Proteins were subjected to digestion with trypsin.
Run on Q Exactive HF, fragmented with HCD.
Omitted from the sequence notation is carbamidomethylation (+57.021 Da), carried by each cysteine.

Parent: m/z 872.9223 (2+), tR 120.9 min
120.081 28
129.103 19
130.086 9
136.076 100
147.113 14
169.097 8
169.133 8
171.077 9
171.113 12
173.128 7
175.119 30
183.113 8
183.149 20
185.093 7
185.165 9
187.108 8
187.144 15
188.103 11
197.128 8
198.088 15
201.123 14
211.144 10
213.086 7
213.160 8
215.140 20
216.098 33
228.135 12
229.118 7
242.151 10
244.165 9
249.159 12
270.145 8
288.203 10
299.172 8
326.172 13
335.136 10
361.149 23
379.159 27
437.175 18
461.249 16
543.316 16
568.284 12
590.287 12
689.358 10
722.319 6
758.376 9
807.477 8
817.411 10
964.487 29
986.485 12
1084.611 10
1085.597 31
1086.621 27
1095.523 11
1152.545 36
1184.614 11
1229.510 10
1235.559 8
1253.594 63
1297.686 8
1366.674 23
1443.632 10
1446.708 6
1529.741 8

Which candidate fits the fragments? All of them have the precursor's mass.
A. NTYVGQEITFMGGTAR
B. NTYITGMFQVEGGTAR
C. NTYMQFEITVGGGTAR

B = NTYITGMFQVEGGTAR.

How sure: almost certain, 99%
Peak assignments: {"y_1": 175.119, "y_5": 461.249, "y_6": 590.287, "y_7": 689.358, "y_8": 817.411, "y_9": 964.487, "y_10": 1095.523, "y_11": 1152.545, "y_12": 1253.594, "y_13": 1366.674, "y_14": 1529.741, "b_2": 216.098, "b_3": 379.159, "b_2-H2O": 198.088, "b_3-H2O": 361.149, "a_2": 188.103, "internal IT-CO": 187.144, "internal IT-H2O": 197.128, "internal VE-CO": 201.123, "internal IT": 215.140, "internal QV": 228.135, "internal VE": 229.118, "Imm-F": 120.081, "Imm-Y": 136.076}